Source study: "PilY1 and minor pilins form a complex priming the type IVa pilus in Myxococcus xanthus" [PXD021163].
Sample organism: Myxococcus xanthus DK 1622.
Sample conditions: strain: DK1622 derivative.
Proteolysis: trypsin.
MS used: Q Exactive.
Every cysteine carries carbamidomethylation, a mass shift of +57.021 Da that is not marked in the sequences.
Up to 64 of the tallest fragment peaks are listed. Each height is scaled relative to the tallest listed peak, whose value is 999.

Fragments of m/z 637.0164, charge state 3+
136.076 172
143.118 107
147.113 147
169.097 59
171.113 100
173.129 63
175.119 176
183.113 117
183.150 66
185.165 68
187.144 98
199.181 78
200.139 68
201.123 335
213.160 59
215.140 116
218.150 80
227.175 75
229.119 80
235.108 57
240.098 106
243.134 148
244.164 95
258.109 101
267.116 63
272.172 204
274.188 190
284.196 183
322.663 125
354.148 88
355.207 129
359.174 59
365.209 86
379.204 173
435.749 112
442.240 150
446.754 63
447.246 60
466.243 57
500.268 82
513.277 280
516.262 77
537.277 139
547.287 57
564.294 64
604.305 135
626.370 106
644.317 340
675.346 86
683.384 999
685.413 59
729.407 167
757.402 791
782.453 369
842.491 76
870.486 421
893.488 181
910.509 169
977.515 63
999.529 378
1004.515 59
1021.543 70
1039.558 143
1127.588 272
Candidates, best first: {"ERVMQLLEQVGLASHAK": 0.98}
Precursor error: +1.2 ppm; Explained intensity: 73%; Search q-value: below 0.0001; Taxon: Myxococcus xanthus; Observed mass: 1908.027 Da
Peak annotations:
136.076 172 none
143.118 107 GL-CO internal
147.113 147 y1
169.097 59 none
171.113 100 GL internal
173.129 63 none
175.119 176 none
183.113 117 none
183.150 66 none
185.165 68 none
187.144 98 none
199.181 78 LL-CO internal
200.139 68 y2-H2O
201.123 335 y2-NH3
213.160 59 none
215.140 116 LE-CO internal
218.150 80 y2
227.175 75 LL internal
229.119 80 none
235.108 57 none
240.098 106 EQ-H2O internal
243.134 148 LE internal
244.164 95 none
258.109 101 EQ internal
267.116 63 none
272.172 204 none
274.188 190 none
284.196 183 none
322.663 125 b5++
354.148 88 none
355.207 129 y3
359.174 59 VMQ internal
365.209 86 none
379.204 173 b6++
435.749 112 b7++
442.240 150 y4
446.754 63 y9-H2O++
447.246 60 y9-NH3++
466.243 57 none
500.268 82 b8++
513.277 280 y5
516.262 77 b4
537.277 139 none
547.287 57 none
564.294 64 b9++
604.305 135 none
626.370 106 none
644.317 340 b5
675.346 86 none
683.384 999 y7
685.413 59 none
729.407 167 a6
757.402 791 b6
782.453 369 y8
842.491 76 a7
870.486 421 b7
893.488 181 y9-NH3
910.509 169 y9
977.515 63 none
999.529 378 b8
1004.515 59 none
1021.543 70 y10-H2O
1039.558 143 y10
1127.588 272 b9